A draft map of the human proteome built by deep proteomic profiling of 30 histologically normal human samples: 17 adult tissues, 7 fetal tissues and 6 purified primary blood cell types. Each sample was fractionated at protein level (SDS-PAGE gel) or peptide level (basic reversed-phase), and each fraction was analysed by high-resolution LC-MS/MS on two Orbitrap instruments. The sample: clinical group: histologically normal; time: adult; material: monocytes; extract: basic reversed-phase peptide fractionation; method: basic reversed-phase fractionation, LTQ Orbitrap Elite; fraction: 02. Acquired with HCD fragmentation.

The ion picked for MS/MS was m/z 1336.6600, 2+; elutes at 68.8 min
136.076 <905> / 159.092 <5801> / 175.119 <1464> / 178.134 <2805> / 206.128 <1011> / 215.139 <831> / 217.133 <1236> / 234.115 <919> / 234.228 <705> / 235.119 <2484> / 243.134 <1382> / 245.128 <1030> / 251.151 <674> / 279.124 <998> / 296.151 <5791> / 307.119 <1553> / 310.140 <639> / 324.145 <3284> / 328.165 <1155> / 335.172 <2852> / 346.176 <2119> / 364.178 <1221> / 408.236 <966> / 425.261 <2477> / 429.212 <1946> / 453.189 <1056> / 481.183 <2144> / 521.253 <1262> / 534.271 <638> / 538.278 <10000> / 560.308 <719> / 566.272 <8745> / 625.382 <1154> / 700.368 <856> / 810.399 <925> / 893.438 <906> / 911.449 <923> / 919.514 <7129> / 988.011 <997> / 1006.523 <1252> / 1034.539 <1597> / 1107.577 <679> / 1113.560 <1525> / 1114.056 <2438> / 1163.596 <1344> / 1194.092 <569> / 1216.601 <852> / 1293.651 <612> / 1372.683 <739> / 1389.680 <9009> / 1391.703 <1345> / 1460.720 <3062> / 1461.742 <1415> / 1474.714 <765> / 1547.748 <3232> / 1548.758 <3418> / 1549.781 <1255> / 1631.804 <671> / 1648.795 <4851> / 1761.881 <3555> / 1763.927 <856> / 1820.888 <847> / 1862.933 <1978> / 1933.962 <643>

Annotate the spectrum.
| m/z | ion |
|---|---|
| 175.119 | y1 +R |
| 425.261 | y3 +HI |
| 625.382 | y5 +SI |
| 919.514 | y7 +FF |
| 1034.539 | y8 +D |
| 1163.596 | y9 +E |
| 1389.680 | y11 +PE |
| 1460.720 | y12 +A |
| 1547.748 | y13 +S |
| 1648.795 | y14 +T |
| 1761.881 | y15 +L |
| 1862.933 | y16 +T |
| 243.134 | b2 +LE |
| 429.212 | b3 +W |
| 566.272 | b4 +H |
| 810.399 | b6 +PF |
| 911.449 | b7 +T |
| 408.236 | y3-NH3 |
| 1113.560 | y19-H2O²⁺ |
| 1114.056 | y19-NH3²⁺ |
| 893.438 | b7-H2O |
| 1006.523 | b8-H2O |
| 215.139 | a2 |
| 538.278 | a4 |
| 217.133 | internal PF-CO |
| 235.119 | internal HP |
| 245.128 | internal PF |
| 251.151 | internal IH |
| 296.151 | internal WH-CO |
| 324.145 | internal WH |
| 328.165 | internal PFT-H2O |
| 346.176 | internal PFT |
| 453.189 | internal EWH |
| 560.308 | internal PFTLT |
| 159.092 | W immonium |
| 1548.758 | y13 M+1 |

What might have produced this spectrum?
LEWHPFTLTSAPEEDFFSIHIR
Confidence: 99%